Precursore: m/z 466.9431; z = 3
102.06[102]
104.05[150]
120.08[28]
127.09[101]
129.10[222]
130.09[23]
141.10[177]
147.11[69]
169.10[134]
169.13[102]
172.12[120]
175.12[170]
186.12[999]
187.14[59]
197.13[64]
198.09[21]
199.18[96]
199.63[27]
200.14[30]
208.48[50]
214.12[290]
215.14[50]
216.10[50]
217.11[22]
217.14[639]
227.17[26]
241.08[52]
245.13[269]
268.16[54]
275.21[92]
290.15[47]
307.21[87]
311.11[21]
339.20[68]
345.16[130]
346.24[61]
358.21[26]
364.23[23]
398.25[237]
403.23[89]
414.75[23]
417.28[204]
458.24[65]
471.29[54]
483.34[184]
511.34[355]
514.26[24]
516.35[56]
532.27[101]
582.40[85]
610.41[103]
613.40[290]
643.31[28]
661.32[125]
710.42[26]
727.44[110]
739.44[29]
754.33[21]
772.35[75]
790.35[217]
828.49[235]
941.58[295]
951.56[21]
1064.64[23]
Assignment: NVMILTNPVAAKK (confident)
PTMs: none; Formula: C62H111N17O17S; Calculated mass: 1397.8065 Da; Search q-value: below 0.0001; Protein match: Testin (TES, Q9UGI8); Position in protein: 90-102; Species: Homo sapiens; Precursor neutral mass: 1397.807 Da; Order not shown by the fragments: N1-V2
Matched peaks: 104.05: M immonium | 129.10: y1-H2O | 130.09: y1-NH3 | 147.11: y1 | 169.13: PV-CO internal | 186.12: a2 | 187.14: LT-CO internal | 197.13: PV internal | 198.09: TN-H2O internal | 199.18: IL-CO internal | 200.14: AK internal | 214.12: b2 | 215.14: LT internal | 216.10: TN internal | 217.14: MI-CO internal | 227.17: IL internal | 245.13: MI internal | 268.16: PVA internal | 275.21: y2 | 307.21: y6^2 | 339.20: PVAA internal | 345.16: b3 | 346.24: y3 | 364.23: y7^2 | 414.75: y8^2 | 417.28: y4 | 458.24: b4 | 471.29: y9^2 | 516.35: y5 | 613.40: y6 | 710.42: y7-NH3 | 727.44: y7 | 828.49: y8 | 941.58: y9

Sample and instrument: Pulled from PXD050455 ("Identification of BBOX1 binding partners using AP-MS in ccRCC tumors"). The origin of the sample is Homo sapiens. Sample conditions: material: cell-derived xenograft tumor; extract: HA-agarose immunoprecipitate, tryptic digest. The protease used was trypsin. Instrument and fragmentation method: Q Exactive HF, HCD.